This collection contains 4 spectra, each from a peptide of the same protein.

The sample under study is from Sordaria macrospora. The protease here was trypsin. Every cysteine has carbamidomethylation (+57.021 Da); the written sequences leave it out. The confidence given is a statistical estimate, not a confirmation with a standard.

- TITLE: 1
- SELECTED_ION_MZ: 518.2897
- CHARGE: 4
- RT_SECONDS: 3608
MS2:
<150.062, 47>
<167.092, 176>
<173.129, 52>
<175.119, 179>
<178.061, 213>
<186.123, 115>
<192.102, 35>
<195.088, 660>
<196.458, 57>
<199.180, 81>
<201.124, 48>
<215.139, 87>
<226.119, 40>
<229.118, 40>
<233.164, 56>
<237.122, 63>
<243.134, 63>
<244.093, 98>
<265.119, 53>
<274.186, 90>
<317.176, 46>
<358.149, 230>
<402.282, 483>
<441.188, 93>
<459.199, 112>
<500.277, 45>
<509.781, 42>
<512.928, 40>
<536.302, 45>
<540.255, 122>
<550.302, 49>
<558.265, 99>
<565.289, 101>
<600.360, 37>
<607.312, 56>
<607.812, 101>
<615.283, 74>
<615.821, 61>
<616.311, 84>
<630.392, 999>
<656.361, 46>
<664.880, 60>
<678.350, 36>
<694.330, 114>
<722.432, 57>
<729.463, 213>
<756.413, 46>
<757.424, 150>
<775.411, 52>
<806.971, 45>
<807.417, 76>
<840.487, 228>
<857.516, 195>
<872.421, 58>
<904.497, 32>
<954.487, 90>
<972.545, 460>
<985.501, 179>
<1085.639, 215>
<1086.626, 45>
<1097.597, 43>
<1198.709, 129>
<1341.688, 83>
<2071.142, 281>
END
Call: GHYTVGKELIDQVLDKVR 99%
Peaks accounted for: 630.392: y5 | 195.088: b2 | 402.282: y3 | 972.545: y8 | 358.149: b3 | 840.487: y7-NH3 | 1085.639: y9 | 729.463: y6 | 857.516: y7 | 175.119: y1 | 985.501: b9 | 167.092: a2 | 1198.709: y10 | 540.255: b5-H2O | 186.123: GK internal | 459.199: b4 | 558.265: b5 | 244.093: DQ internal | 441.188: b4-H2O | 274.186: y2 | 215.139: EL-CO internal | 1341.688: b12 | 615.283: b6 | 243.134: EL internal | 237.122: YT-CO internal | 872.421: b8 | 607.312: b11²⁺ | 265.119: YT internal | 173.129: TV-CO internal | 201.124: TV internal | 500.277: y4-NH3 | 229.118: ID internal
Probably mixed in: KIDDKFLEGFWR [z=3] - 565.289: y4 | 694.330: y5 | 807.417: y6 | 954.487: y7

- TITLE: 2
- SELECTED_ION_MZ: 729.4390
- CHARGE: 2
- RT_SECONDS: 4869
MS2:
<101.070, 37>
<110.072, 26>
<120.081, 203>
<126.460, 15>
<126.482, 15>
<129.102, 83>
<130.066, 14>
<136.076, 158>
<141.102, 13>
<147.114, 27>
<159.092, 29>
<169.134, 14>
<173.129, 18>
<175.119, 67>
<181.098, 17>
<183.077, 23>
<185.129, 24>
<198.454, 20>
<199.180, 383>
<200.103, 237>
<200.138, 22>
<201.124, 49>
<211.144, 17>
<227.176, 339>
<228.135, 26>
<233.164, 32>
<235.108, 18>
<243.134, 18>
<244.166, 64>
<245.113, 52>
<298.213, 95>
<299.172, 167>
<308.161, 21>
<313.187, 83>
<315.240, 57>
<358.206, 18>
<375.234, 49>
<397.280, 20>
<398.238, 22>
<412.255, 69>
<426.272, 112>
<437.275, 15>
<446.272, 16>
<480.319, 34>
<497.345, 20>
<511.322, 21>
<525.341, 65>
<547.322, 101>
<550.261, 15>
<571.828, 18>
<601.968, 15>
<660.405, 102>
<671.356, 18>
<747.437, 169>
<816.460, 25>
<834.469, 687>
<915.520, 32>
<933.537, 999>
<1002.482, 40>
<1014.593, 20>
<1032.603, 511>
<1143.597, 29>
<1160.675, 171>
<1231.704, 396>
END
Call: LIAQVVSSITASLR 99%
Peaks accounted for: 933.537: y9 | 834.469: y8 | 1032.603: y10 | 1231.704: y12 | 199.180: a2 | 227.176: b2 | 200.103: AQ internal | 747.437: y7 | 299.172: AQV internal | 426.272: b4 | 660.405: y6 | 547.322: y5 | 298.213: b3 | 313.187: IAQ internal | 412.255: IAQV internal | 175.119: y1 | 525.341: b5 | 375.234: y3 | 201.124: SI internal | 101.070: Q immonium | 915.520: y9-H2O | 228.135: QV internal | 816.460: y8-H2O | 185.129: IA internal | 398.238: AQVV internal | 200.138: QV-CO internal | 1014.593: y10-H2O | 497.345: a5 | 571.828: y11-H2O²⁺ | 173.129: SI-CO internal | 358.206: y3-NH3 | 446.272: y4

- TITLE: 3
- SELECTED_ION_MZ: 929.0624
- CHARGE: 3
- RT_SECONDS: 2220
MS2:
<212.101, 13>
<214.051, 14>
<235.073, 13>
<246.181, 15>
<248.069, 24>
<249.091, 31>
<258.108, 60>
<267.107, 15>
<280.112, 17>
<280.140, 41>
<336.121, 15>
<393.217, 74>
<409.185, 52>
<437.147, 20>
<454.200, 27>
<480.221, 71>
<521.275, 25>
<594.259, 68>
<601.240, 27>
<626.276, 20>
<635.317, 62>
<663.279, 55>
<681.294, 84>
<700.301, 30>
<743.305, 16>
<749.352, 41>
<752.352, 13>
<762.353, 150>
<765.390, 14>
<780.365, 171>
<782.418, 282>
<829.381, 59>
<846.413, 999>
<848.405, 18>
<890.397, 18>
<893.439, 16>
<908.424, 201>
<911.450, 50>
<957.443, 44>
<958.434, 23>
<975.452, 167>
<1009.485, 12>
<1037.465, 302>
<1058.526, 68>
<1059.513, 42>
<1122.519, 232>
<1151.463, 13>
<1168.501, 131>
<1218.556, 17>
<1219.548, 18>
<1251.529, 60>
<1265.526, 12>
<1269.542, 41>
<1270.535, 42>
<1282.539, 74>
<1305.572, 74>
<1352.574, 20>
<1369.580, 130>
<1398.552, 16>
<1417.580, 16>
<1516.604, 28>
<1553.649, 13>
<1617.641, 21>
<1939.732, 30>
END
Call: AAHEANSVQEMTM[+15.9949]SCFEPNNQM[+15.9949]VK 99%
Peaks accounted for: 846.413: y7 | 1037.465: b10 | 782.418: y7-CH4SO | 1122.519: y9 | 908.424: b9 | 780.365: b8 | 975.452: y8 | 762.353: b8-H2O | 1168.501: b11 | 1369.580: y11 | 681.294: b7 | 1282.539: y10 | 393.217: y3 | 480.221: b5 | 594.259: b6 | 1058.526: y9-CH4SO | 635.317: y5 | 1251.529: b12-H2O | 258.108: QE internal | 829.381: y7-NH3 | 663.279: b7-H2O | 409.185: b4 | 957.443: y8-H2O | 1270.535: b12 M+1 | 1269.542: b12 | 280.140: b3 | 749.352: y6 | 249.091: TM[+15.9949] internal | 1939.732: b17 | 1516.604: y12 | 601.240: PNNQM[+15.9949] internal | 521.275: y4 | 248.069: SC internal | 958.434: y8-NH3 | 1617.641: y13 | 626.276: b12-H2O²⁺ | 437.147: CFE internal | 1352.574: y11-NH3 | 890.397: b9-H2O | 1218.556: y10-CH4SO | 743.305: b14-H2O²⁺ | 1398.552: b13-H2O | 267.107: HE internal | 246.181: y2 | 336.121: TM[+15.9949]S internal | 212.101: PN internal | 1151.463: b11-NH3 | 235.073: M[+15.9949]S internal | 1265.526: y10-NH3

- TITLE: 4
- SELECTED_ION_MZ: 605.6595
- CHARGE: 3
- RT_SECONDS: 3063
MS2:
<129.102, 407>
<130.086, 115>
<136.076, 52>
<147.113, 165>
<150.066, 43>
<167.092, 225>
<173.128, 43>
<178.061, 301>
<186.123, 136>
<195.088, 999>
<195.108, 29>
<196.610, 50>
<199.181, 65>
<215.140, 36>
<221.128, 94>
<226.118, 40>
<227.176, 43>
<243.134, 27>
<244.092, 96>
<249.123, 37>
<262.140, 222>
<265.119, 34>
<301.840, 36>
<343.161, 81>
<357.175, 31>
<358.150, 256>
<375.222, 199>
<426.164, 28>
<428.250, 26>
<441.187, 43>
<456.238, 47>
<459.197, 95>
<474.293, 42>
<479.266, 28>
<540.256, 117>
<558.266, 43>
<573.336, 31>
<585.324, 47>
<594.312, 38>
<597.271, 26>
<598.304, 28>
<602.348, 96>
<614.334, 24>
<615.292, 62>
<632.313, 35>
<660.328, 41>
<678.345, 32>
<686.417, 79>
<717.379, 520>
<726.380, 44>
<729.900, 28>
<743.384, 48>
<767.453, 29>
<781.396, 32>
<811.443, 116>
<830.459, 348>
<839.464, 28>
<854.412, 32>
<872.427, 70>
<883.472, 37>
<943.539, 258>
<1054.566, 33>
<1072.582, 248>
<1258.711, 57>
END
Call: GHYTVGKELIDQVLDK 99%
Peaks accounted for: 195.088: b2 | 717.379: y6 | 129.102: y1-H2O | 830.459: y7 | 943.539: y8 | 358.150: b3 | 1072.582: y9 | 167.092: a2 | 262.140: y2 | 375.222: y3 | 147.113: y1 | 186.123: GK internal | 540.256: b5-H2O | 130.086: y1-NH3 | 602.348: y5 | 244.092: DQ internal | 459.197: b4 | 343.161: DQV internal | 872.427: b8 | 199.181: LI-CO internal | 615.292: b6 | 136.076: Y immonium | 743.384: b7 | 585.324: y5-NH3 | 227.176: LI internal | 441.187: b4-H2O | 558.266: b5 | 474.293: y4 | 215.140: EL-CO internal | 265.119: YT internal | 1054.566: y9-H2O | 854.412: b8-H2O | 357.175: IDQ internal | 598.304: b11-H2O²⁺ | 243.134: EL internal | 428.250: GKEL internal | 597.271: b6-H2O

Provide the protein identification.
Tubulin alpha chain (SMACR_08161, A0A8S8ZBB6).

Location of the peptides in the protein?
GHYTVGKELIDQVLDK (15-30), GHYTVGKELIDQVLDKVR (15-32), LIAQVVSSITASLR (139-152), AAHEANSVQEMTMSCFEPNNQMVK (190-213).

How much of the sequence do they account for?
16% of the protein: 56 of 358 residues.